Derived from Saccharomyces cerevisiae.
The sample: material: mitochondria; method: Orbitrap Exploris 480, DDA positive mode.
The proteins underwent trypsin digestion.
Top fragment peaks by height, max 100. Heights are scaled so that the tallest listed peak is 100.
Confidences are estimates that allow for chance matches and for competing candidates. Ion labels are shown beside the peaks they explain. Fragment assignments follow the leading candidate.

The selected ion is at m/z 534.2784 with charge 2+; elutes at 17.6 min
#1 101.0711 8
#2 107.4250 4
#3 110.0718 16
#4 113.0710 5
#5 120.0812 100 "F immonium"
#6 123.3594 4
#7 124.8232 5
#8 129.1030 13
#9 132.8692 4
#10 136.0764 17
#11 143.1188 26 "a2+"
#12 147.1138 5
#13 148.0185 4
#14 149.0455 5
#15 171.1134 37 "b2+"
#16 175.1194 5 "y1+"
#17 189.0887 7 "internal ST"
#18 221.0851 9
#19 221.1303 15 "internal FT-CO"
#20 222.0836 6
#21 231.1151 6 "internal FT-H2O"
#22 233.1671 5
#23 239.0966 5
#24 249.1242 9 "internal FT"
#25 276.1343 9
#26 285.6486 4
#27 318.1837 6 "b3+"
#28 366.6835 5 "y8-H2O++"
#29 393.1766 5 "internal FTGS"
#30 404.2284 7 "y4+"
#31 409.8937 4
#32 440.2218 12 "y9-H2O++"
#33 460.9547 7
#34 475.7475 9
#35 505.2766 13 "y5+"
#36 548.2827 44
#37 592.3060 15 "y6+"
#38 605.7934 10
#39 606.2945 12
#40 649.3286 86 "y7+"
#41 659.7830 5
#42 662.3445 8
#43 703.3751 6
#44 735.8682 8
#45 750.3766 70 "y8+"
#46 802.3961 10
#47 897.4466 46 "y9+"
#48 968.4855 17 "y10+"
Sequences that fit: {"VAFTGSTATGR": 0.99}
Elemental formula: C45H74N14O16
Precursor error: +1.4 ppm
Share of listed intensity explained: 66%
Backbone bonds with an ion: 8 of 10
From protein: Potassium-activated aldehyde dehydrogenase, mitochondrial (ALD4, P46367)
Organism: Saccharomyces cerevisiae
Neutral mass: 1066.542 Da